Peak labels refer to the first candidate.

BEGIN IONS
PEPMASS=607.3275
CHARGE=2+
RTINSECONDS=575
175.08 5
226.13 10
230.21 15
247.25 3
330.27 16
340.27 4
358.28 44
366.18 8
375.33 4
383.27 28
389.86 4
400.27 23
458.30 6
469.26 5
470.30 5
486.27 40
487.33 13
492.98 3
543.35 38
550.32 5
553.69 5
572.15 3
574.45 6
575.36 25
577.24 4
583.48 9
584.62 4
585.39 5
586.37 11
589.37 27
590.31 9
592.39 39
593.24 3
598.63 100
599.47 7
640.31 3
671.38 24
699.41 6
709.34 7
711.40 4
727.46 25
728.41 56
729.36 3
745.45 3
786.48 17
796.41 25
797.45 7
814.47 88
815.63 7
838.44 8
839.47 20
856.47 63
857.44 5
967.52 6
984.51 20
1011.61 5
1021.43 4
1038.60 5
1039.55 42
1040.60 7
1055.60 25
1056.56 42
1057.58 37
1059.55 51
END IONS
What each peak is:
| m/z | ion |
|---|---|
| 175.08 | y1 +R |
| 400.27 | y3 +PQ |
| 487.33 | y4 +S |
| 574.45 | y5 +S |
| 671.38 | y6 +P |
| 728.41 | y7 +G |
| 856.47 | y8 +Q |
| 358.28 | b1 +[TMT6plex]-Q |
| 486.27 | b2 +Q |
| 543.35 | b3 +G |
| 640.31 | b4 +P |
| 727.46 | b5 +S |
| 814.47 | b6 +S |
| 1039.55 | b8 +PQ |
| 383.27 | y3-NH3 |
| 470.30 | y4-NH3 |
| 711.40 | y7-NH3 |
| 838.44 | y8-H2O |
| 839.47 | y8-NH3 |
| 709.34 | b5-H2O |
| 796.41 | b6-H2O |
| 330.27 | a1 |
| 458.30 | a2 |
| 699.41 | a5 |
| 786.48 | a6 |
| 1011.61 | a8 |
| 598.63 | precursor-H2O^2 |
| 729.36 | y7 iso1 |
| 815.63 | b6 iso1 |
| 857.44 | y8 iso1 |
| 1040.60 | b8 iso1 |
Likeliest peptide: [TMT6plex]-QQGPSSPQR (confidence 99%)
Elemental formula: C47[13C]4H85N16[15N]O17
Explained intensity: 64%
Source protein: Mitogen-activated protein kinase-binding protein 1 (MAPKBP1, O60336)
Organism: Homo sapiens
Precursor neutral mass: 1212.640 Da

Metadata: The specimen is from Homo sapiens. Sample conditions: fraction: 5. The sample was digested using trypsin. Setup: Orbitrap Fusion Lumos, CID. Fragment masses are of low resolution, good to about 0.5 m/z.